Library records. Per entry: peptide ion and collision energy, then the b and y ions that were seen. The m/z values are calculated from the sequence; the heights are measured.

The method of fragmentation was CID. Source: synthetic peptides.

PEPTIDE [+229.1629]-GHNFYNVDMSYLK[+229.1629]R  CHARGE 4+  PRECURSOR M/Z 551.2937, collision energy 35
- 175.119 : 10 [y1]
- 212.629 : 20 [b2(2+)]
- 269.650 : 250 [b3(2+)]
- 270.180 : 80 [y4(3+)]
- 287.192 : 10 [b1]
- 343.185 : 370 [b4(2+)]
- 424.251 : 220 [b2]
- 424.716 : 90 [b5(2+)]
- 448.282 : 20 [y5(2+)]
- 481.738 : 190 [b6(2+)]
- 506.604 : 20 [y10(3+)]
- 513.802 : 290 [y6(2+)]
- 531.272 : 90 [b7(2+)]
- 532.377 : 40 [y2]
- 538.294 : 60 [b3]
- 571.315 : 370 [y7(2+)]
- 588.785 : 60 [b8(2+)]
- 593.641 : 20 [y12(3+)]
- 620.850 : 280 [y8(2+)]
- 645.461 : 10 [y3]
- 676.685 : 30 [b13(3+)]
- 677.871 : 820 [y9(2+)]
- 685.362 : 50 [b4]
- 759.403 : 1000 [y10(2+)]
- 832.937 : 110 [y11(2+)]
- 848.425 : 10 [b5]

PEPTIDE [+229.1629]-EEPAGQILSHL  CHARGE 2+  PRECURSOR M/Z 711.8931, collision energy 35
- 269.161 : 259 [y2]
- 356.193 : 294 [y3]
- 359.213 : 94 [b1]
- 468.269 : 12 [y9(2+)]
- 469.277 : 188 [y4]
- 488.255 : 329 [b2]
- 582.361 : 118 [y5]
- 585.308 : 35 [b3]
- 646.346 : 612 [b10(2+)]
- 656.345 : 518 [b4]
- 767.441 : 71 [y7]
- 838.478 : 12 [y8]
- 841.425 : 670 [b6]
- 935.531 : 259 [y9]
- 954.509 : 600 [b7]
- 1064.573 : 47 [y10]
- 1067.593 : 1000 [b8]
- 1154.625 : 847 [b9]

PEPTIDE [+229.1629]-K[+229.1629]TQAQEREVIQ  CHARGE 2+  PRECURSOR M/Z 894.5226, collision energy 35
- 488.271 : 10 [y4]
- 508.319 : 30 [b5(2+)]
- 572.840 : 80 [b6(2+)]
- 587.428 : 150 [b1]
- 644.373 : 220 [y5]
- 650.891 : 180 [b7(2+)]
- 688.476 : 50 [b2]
- 715.412 : 630 [b8(2+)]
- 764.946 : 1000 [b9(2+)]
- 773.415 : 60 [y6]
- 816.534 : 220 [b3]
- 821.488 : 870 [b10(2+)]
- 887.571 : 10 [b4]
- 972.511 : 80 [y8]
- 1015.630 : 80 [b5]
- 1100.569 : 50 [y9]
- 1144.673 : 220 [b6]
- 1201.617 : 190 [y10]
- 1528.885 : 10 [b9]
- 1641.969 : 20 [b10]

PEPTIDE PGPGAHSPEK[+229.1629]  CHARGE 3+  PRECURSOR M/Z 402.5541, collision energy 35
- 155.081 : 182 [b2]
- 259.130 : 91 [b6(2+)]
- 301.689 : 545 [y3(2+)]
- 302.646 : 227 [b7(2+)]
- 345.205 : 773 [y4(2+)]
- 351.172 : 591 [b8(2+)]
- 376.276 : 182 [y1]
- 380.193 : 91 [b5]
- 413.735 : 91 [y5(2+)]
- 477.764 : 91 [y7(2+)]
- 505.318 : 136 [y2]
- 517.252 : 1000 [b6]
- 526.290 : 1000 [y8(2+)]
- 554.801 : 682 [y9(2+)]
- 602.371 : 318 [y3]
- 604.284 : 136 [b7]
- 689.403 : 45 [y4]

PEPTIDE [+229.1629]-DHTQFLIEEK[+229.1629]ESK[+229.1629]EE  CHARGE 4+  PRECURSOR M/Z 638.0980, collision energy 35
- 241.632 : 10 [b2(2+)]
- 292.156 : 50 [b3(2+)]
- 345.197 : 30 [b1]
- 356.185 : 230 [b4(2+)]
- 429.719 : 560 [b5(2+)]
- 482.256 : 100 [b2]
- 486.261 : 380 [b6(2+)]
- 489.264 : 10 [y8(3+)]
- 526.959 : 40 [y9(3+)]
- 542.803 : 80 [b7(2+)]
- 564.654 : 70 [y10(3+)]
- 567.319 : 140 [b10(3+)]
- 583.304 : 40 [b3]
- 604.350 : 170 [y6(2+)]
- 607.324 : 120 [b8(2+)]
- 610.333 : 50 [b11(3+)]
- 613.677 : 20 [y11(3+)]
- 668.872 : 250 [y7(2+)]
- 671.846 : 60 [b9(2+)]
- 690.045 : 30 [y13(3+)]
- 711.362 : 50 [b4]
- 721.393 : 80 [y4]
- 733.393 : 750 [y8(2+)]
- 735.732 : 20 [y14(3+)]
- 758.430 : 60 [b13(3+)]
- 789.935 : 1000 [y9(2+)]
- 801.444 : 10 [b14(3+)]
- 846.477 : 450 [y10(2+)]
- 850.436 : 80 [y5]
- 858.431 : 40 [b5]
- 920.011 : 490 [y11(2+)]
- 971.515 : 40 [b6]
- 984.041 : 40 [y12(2+)]

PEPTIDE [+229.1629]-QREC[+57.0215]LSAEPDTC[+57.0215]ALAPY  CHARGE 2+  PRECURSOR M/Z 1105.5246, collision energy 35
- 602.303 : 20 [b8(2+)]
- 708.343 : 130 [b10(2+)]
- 758.867 : 10 [b11(2+)]
- 838.882 : 50 [b12(2+)]
- 874.401 : 170 [b13(2+)]
- 916.487 : 40 [b5]
- 930.943 : 460 [b14(2+)]
- 966.461 : 1000 [b15(2+)]
- 1003.519 : 20 [b6]
- 1007.450 : 40 [y9]
- 1014.988 : 30 [b16(2+)]
- 1074.556 : 40 [b7]
- 1203.599 : 200 [b8]
- 1415.679 : 110 [b10]
- 1516.726 : 10 [b11]
- 1747.794 : 10 [b13]
- 1860.878 : 30 [b14]
- 1931.915 : 90 [b15]

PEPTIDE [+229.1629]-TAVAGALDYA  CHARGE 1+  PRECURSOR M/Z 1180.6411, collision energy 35
- 331.218 : 20 [b1]
- 402.255 : 240 [b2]
- 501.323 : 440 [b3]
- 572.361 : 350 [b4]
- 629.382 : 350 [b5]
- 700.419 : 560 [b6]
- 813.503 : 290 [b7]
- 928.530 : 1000 [b8]
- 1091.593 : 60 [b9]

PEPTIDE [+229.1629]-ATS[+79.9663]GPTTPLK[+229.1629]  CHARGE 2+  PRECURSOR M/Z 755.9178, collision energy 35
- 301.207 : 100 [b1]
- 376.276 : 370 [y1]
- 402.255 : 80 [b2]
- 443.284 : 30 [y6(2+)]
- 471.795 : 720 [y7(2+)]
- 489.360 : 50 [y2]
- 569.253 : 60 [b3]
- 586.413 : 630 [y3]
- 605.818 : 30 [y9(2+)]
- 626.275 : 20 [b4]
- 687.460 : 210 [y4]
- 723.328 : 650 [b5]
- 788.508 : 30 [y5]
- 824.375 : 50 [b6]
- 885.561 : 180 [y6]
- 925.423 : 40 [b7]
- 942.582 : 1000 [y7]
- 1022.476 : 20 [b8]
- 1109.581 : 30 [y8]
- 1135.560 : 90 [b9]
- 1210.628 : 40 [y9]

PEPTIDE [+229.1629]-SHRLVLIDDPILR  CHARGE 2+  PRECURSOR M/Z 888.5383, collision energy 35
- 498.340 : 1000 [y4]
- 582.359 : 20 [b8(2+)]
- 610.362 : 20 [b3]
- 613.367 : 180 [y5]
- 639.872 : 70 [b9(2+)]
- 688.398 : 20 [b10(2+)]
- 730.441 : 10 [y12(2+)]
- 744.940 : 20 [b11(2+)]
- 801.482 : 30 [b12(2+)]
- 822.515 : 20 [b5]
- 935.599 : 10 [b6]
- 1048.683 : 30 [b7]
- 1163.710 : 440 [b8]
- 1166.714 : 20 [y10]
- 1278.737 : 960 [b9]
- 1601.958 : 30 [b12]

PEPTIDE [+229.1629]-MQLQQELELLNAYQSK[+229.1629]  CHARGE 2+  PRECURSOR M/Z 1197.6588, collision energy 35
- 376.276 : 190 [y1]
- 463.308 : 140 [y2]
- 489.269 : 120 [b2]
- 591.366 : 130 [y3]
- 602.353 : 40 [b3]
- 730.412 : 260 [b4]
- 754.430 : 180 [y4]
- 768.927 : 20 [y11(2+)]
- 825.467 : 230 [y5]
- 858.471 : 120 [b5]
- 939.510 : 300 [y6]
- 953.528 : 90 [y14(2+)]
- 987.513 : 330 [b6]
- 1052.594 : 270 [y7]
- 1100.597 : 250 [b7]
- 1165.678 : 1000 [y8]
- 1229.640 : 370 [b8]
- 1294.720 : 290 [y9]
- 1342.724 : 330 [b9]
- 1407.804 : 250 [y10]
- 1455.808 : 240 [b10]
- 1536.847 : 160 [y11]
- 1569.851 : 180 [b11]
- 1640.888 : 110 [b12]
- 1664.906 : 180 [y12]
- 1792.964 : 100 [y13]
- 1803.951 : 100 [b13]
- 1906.048 : 60 [y14]
- 1932.010 : 60 [b14]

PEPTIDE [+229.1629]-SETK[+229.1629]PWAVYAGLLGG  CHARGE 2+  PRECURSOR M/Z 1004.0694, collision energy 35
- 446.245 : 10 [b2]
- 629.863 : 90 [b7(2+)]
- 650.351 : 20 [y7]
- 679.398 : 200 [b8(2+)]
- 760.929 : 230 [b9(2+)]
- 796.448 : 280 [b10(2+)]
- 824.959 : 740 [b11(2+)]
- 845.972 : 20 [y14(2+)]
- 881.501 : 1000 [b12(2+)]
- 904.550 : 100 [b4]
- 938.043 : 630 [b13(2+)]
- 966.553 : 320 [b14(2+)]
- 1103.588 : 20 [y11]
- 1187.682 : 20 [b6]
- 1258.720 : 30 [b7]
- 1357.788 : 60 [b8]
- 1520.851 : 20 [b9]